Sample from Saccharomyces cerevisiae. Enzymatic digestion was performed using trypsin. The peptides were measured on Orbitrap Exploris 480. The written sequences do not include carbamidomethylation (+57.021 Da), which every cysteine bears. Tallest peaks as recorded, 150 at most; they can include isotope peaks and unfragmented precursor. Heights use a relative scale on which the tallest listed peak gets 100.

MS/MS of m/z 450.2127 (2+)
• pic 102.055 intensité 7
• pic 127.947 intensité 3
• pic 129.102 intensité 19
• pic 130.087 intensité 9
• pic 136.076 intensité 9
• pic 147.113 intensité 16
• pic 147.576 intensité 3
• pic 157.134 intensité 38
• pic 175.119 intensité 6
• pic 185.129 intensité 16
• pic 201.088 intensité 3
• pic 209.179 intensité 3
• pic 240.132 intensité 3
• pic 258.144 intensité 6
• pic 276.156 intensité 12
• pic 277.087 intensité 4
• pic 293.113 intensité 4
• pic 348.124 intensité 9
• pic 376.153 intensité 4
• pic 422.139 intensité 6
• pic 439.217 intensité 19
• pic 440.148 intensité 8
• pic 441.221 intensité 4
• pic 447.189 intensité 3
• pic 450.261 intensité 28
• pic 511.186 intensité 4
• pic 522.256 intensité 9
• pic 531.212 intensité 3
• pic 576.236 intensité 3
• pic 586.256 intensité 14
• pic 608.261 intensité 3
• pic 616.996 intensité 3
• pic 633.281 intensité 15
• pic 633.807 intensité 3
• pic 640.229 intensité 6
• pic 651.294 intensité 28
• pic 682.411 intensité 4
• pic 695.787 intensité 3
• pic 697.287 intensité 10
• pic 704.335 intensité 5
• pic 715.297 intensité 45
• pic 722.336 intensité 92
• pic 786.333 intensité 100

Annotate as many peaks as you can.
102.055 immonium E | 129.102 y1-H2O | 130.087 y1-NH3 | 136.076 immonium Y | 147.113 y1 | 157.134 a2 | 185.129 b2 | 201.088 int. AE | 258.144 y2-H2O | 276.156 y2 | 277.087 int. EM[+15.9949] | 293.113 int. YE | 348.124 int. AEM[+15.9949] | 422.139 int. EM[+15.9949]Y-H2O | 439.217 y3 | 440.148 int. EM[+15.9949]Y | 511.186 int. AEM[+15.9949]Y | 522.256 y4-CH4SO | 586.256 y4 | 651.294 y5-CH4SO | 697.287 y5-H2O | 715.297 y5 | 722.336 y6-CH4SO | 786.333 y6

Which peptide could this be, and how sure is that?
IAEM[+15.9949]YEK
Chance of being right: 99%

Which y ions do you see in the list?
y1, y2, y3, y4, y5 and y6.

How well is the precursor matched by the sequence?
The error is +0.3 ppm relative to the theoretical m/z of 450.2126.

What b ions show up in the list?
b2.